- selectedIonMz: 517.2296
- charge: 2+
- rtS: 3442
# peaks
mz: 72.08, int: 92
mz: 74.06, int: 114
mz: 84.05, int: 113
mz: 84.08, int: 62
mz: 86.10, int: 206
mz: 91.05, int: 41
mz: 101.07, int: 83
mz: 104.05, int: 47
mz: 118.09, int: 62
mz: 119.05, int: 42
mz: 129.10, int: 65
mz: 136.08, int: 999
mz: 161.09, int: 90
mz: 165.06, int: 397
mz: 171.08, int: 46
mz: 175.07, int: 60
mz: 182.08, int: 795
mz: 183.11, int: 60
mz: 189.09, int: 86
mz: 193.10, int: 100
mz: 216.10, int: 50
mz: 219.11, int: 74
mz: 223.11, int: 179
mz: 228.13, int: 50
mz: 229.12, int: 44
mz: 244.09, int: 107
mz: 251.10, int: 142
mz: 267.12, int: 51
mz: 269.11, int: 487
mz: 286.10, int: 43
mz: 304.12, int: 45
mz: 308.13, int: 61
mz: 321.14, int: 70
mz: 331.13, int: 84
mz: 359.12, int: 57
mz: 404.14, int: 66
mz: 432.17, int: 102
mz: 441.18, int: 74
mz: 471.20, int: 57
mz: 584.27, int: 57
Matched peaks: y1 at 182.08, y2 at 269.11, b2 at 189.09, b3 at 304.12, b4 at 432.17, y2-H2O at 251.10, b2-H2O at 171.08, b3-H2O at 286.10, b6-H2O at 584.27, a1 at 74.06, a2 at 161.09, int DQ-CO at 216.10, int DQ at 244.09, int GYS at 308.13, int SDQ at 331.13, imm Q-NH3 at 84.05, imm L/I at 86.10, imm Q at 101.07, imm Y at 136.08
Shortlist: {"TSDQLGYSY": "99%"}
Modifications: none | Share of listed intensity explained: 68% | Protein match: L-dopachrome tautomerase (DCT, P40126) | Position in protein: 447-455 | Taxon: Homo sapiens | Stretches of unproven order: T1-S2, L5-Y7

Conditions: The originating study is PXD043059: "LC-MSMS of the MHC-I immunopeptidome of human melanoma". Biological source: Homo sapiens. Sample details: extract: MHC class I immunoprecipitated peptides. Which protease was used? None; the peptides were measured undigested. Analysis was carried out on orbitrap.